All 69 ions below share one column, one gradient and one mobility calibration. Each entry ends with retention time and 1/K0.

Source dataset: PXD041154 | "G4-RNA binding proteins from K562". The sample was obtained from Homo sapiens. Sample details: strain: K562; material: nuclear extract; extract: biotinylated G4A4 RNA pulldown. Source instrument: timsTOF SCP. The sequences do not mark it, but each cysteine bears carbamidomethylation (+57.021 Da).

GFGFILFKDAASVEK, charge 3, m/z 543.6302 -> 1/K0 0.802, RT 36.2 min
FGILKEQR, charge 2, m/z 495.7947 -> 1/K0 0.862, RT 16.6 min
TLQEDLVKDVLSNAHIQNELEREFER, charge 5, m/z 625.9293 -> 1/K0 0.875, RT 42.3 min
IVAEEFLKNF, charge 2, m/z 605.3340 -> 1/K0 0.892, RT 38.4 min
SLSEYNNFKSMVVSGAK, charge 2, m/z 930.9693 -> 1/K0 1.128, RT 26.4 min
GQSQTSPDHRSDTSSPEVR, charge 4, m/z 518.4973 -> 1/K0 0.769, RT 7.6 min
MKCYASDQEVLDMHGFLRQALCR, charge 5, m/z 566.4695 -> 1/K0 0.828, RT 32.1 min
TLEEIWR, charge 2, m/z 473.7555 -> 1/K0 0.765, RT 27.2 min
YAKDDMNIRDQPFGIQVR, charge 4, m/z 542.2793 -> 1/K0 0.852, RT 24.2 min
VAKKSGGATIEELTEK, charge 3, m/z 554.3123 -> 1/K0 0.787, RT 14.7 min
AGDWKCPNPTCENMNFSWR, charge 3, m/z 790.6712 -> 1/K0 0.875, RT 28.3 min
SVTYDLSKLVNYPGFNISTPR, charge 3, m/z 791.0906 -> 1/K0 0.967, RT 38.4 min
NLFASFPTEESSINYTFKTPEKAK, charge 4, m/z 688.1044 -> 1/K0 0.927, RT 31.4 min
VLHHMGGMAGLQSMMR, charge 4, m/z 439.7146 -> 1/K0 0.795, RT 23.0 min
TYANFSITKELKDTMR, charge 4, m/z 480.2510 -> 1/K0 0.777, RT 27.4 min
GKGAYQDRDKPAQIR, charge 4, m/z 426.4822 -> 1/K0 0.732, RT 7.7 min
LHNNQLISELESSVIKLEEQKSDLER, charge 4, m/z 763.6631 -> 1/K0 0.966, RT 40.2 min
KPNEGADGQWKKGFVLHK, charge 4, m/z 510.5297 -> 1/K0 0.779, RT 15.2 min
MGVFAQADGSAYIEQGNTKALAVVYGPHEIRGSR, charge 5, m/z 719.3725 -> 1/K0 0.964, RT 29.9 min
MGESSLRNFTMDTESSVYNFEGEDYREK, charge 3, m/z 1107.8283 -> 1/K0 1.179, RT 32.2 min
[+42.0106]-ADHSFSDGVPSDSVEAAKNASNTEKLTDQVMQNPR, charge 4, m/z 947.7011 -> 1/K0 1.126, RT 27.4 min
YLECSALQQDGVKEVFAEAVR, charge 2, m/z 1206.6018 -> 1/K0 1.294, RT 33.2 min
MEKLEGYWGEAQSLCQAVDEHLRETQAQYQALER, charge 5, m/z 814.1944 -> 1/K0 0.987, RT 42.3 min
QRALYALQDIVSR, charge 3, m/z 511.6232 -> 1/K0 0.754, RT 28.1 min
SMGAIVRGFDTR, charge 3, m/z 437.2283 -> 1/K0 0.754, RT 22.9 min
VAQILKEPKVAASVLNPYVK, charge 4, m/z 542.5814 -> 1/K0 0.840, RT 27.2 min
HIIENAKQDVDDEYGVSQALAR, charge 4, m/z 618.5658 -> 1/K0 0.927, RT 22.7 min
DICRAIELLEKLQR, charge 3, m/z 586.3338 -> 1/K0 0.850, RT 38.3 min
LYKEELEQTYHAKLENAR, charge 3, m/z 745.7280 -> 1/K0 0.965, RT 18.7 min
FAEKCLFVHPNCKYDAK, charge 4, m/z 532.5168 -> 1/K0 0.822, RT 17.6 min
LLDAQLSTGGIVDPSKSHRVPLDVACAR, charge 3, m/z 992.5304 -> 1/K0 1.172, RT 25.9 min
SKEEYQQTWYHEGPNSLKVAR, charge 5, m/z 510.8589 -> 1/K0 0.826, RT 19.0 min
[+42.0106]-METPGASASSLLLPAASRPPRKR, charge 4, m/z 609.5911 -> 1/K0 0.925, RT 26.1 min
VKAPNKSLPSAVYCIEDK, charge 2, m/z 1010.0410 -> 1/K0 1.142, RT 20.2 min
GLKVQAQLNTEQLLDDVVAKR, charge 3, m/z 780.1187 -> 1/K0 1.012, RT 33.0 min
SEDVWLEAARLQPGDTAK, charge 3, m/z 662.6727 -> 1/K0 0.902, RT 29.6 min
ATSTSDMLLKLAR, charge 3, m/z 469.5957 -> 1/K0 0.763, RT 27.3 min
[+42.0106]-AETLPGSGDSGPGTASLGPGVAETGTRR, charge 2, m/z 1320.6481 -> 1/K0 1.298, RT 24.9 min
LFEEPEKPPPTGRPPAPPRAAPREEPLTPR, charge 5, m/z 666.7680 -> 1/K0 0.967, RT 17.6 min
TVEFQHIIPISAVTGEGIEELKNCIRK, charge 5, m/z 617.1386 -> 1/K0 0.867, RT 36.4 min
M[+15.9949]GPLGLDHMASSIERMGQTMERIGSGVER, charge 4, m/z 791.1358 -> 1/K0 0.989, RT 40.0 min
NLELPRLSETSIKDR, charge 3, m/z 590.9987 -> 1/K0 0.862, RT 23.5 min
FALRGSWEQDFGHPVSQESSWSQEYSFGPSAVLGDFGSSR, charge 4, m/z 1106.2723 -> 1/K0 0.993, RT 41.1 min
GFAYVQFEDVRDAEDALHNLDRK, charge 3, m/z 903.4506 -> 1/K0 1.077, RT 35.0 min
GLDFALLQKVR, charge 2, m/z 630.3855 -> 1/K0 0.968, RT 31.4 min
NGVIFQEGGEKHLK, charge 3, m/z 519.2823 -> 1/K0 0.773, RT 14.7 min
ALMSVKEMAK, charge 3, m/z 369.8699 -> 1/K0 0.732, RT 16.7 min
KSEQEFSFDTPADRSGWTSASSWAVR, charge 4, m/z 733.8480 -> 1/K0 0.973, RT 30.5 min
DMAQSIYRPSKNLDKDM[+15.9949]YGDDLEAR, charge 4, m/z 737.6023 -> 1/K0 0.941, RT 21.5 min
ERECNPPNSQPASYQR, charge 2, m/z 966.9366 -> 1/K0 1.075, RT 10.1 min
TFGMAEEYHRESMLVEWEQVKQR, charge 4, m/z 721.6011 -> 1/K0 0.949, RT 28.5 min
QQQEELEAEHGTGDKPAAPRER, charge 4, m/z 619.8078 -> 1/K0 0.855, RT 10.3 min
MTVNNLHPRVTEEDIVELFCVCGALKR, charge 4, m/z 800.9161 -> 1/K0 1.028, RT 37.2 min
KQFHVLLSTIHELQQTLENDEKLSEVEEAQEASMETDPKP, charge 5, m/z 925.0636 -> 1/K0 1.083, RT 42.1 min
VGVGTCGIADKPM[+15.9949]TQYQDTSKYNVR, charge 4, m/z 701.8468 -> 1/K0 0.933, RT 17.8 min
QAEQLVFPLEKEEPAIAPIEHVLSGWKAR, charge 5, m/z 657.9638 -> 1/K0 0.915, RT 40.8 min
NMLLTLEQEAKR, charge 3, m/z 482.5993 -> 1/K0 0.766, RT 29.5 min
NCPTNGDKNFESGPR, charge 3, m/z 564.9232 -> 1/K0 0.827, RT 11.0 min
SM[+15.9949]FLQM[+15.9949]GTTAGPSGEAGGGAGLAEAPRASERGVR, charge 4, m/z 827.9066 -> 1/K0 1.033, RT 19.7 min
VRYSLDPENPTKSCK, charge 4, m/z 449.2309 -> 1/K0 0.797, RT 15.3 min
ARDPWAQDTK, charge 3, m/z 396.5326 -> 1/K0 0.678, RT 13.4 min
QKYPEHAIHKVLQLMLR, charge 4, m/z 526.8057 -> 1/K0 0.863, RT 28.0 min
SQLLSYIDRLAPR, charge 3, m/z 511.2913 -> 1/K0 0.782, RT 33.8 min
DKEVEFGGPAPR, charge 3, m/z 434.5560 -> 1/K0 0.742, RT 15.6 min
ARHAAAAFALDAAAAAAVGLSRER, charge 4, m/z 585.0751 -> 1/K0 0.938, RT 32.2 min
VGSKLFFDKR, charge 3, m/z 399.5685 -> 1/K0 0.739, RT 16.9 min
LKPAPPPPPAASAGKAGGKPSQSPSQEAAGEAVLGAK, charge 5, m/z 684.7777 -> 1/K0 0.992, RT 16.4 min
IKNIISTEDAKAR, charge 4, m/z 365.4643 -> 1/K0 0.724, RT 13.1 min
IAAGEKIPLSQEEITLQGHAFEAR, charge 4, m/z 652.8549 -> 1/K0 0.926, RT 27.3 min